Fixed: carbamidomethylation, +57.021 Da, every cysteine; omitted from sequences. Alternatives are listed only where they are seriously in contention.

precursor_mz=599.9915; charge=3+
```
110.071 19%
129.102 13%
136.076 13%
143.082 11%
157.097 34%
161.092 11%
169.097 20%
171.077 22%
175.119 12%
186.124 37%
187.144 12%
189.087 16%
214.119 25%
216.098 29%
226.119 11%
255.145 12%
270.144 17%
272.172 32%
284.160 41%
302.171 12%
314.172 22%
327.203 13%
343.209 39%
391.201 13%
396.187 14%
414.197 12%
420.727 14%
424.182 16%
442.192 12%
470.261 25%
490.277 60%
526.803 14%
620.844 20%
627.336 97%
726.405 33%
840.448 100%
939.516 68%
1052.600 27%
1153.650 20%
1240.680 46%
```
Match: VGSTNVSTLVNVHFAPR
Reliability: 0.99
Mods: none
Chemical formula: C79H128N24O24
Calculated monoisotopic mass: 1796.9533 Da
Error: -0.4 ppm
Bonds covered: 12 of 16
Neutral mass: 1796.953 Da
Interpreted peaks:
mz,ion
840.448,y7+
627.336,y5+
939.516,y8+
490.277,y4+
1240.680,y11+
284.160,internal STL-H2O
343.209,y3+
186.124,internal NV-CO
157.097,b2+
726.405,y6+
272.172,y2+
216.098,internal TN
1052.600,y9+
214.119,internal NV
470.261,y8++
314.172,y5++
171.077,internal ST-H2O
169.097,internal AP
1153.650,y10+
620.844,y11++
110.071,imm. H
189.087,internal ST
420.727,y7++
526.803,y9++
129.102,a2+
327.203,internal LVN
442.192,b5-NH3+
302.171,internal STL
175.119,y1+
255.145,y2-NH3+
161.092,internal ST-CO
226.119,b3-H2O+

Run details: Sample conditions: run type: standard. The experiment used HCD for fragmentation. Origin: chemical peptide synthesis.